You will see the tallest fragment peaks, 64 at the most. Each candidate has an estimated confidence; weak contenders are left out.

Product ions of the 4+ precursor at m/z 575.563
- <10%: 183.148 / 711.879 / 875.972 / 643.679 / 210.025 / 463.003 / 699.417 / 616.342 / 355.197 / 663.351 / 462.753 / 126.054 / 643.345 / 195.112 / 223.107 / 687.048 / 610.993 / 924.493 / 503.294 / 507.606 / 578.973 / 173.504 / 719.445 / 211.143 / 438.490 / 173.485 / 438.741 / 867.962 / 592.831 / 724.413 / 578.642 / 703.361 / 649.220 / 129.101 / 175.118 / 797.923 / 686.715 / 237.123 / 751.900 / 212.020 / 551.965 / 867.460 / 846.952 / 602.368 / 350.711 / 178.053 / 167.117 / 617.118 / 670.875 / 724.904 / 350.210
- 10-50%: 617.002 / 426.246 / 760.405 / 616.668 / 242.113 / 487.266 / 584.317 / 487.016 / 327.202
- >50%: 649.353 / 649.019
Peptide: SGPLPPPPSERPPPPVRDPPGR [90%]
Calculated monoisotopic mass: 2298.2233 Da
Share of listed intensity explained: 75%
Backbone bonds with an ion: 9 of 21
Protein match: WAS/WASL-interacting protein family member 1 (Wipf1, Q8K1I7)
Position in protein: 344-365
Organism: Mus musculus
Measured neutral mass: 2298.223 Da
Fragment annotation: 175.12 y1 +R, 426.25 y4 +PPG, 592.83 y11^2+, 670.88 y12^2+ +R, 551.97 y15^3+ +PSE, 875.97 y16^2+ +P, 584.32 y16^3+, 924.49 y17^2+ +P, 616.67 y17^3+, 649.02 y18^3+ +P, 686.72 y19^3+ +L, 242.11 b3 +SGP, 355.20 b4 +L, 438.74 y8-NH3^2+, 487.27 y9-NH3^2+, 867.46 y16-NH3^2+, 327.20 a4, 167.12 internal-PP-CO, 183.15 internal-PL-CO, 195.11 internal-PP, 211.14 internal-PL, 617.00 y17^3+ isotope, 649.35 y18^3+ isotope, 687.05 y19^3+ isotope, 867.96 y16-NH3^2+ isotope

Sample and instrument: Species of origin: Mus musculus. The proteins had been digested by trypsin. Instrument: Orbitrap Fusion Lumos; fragmentation: HCD.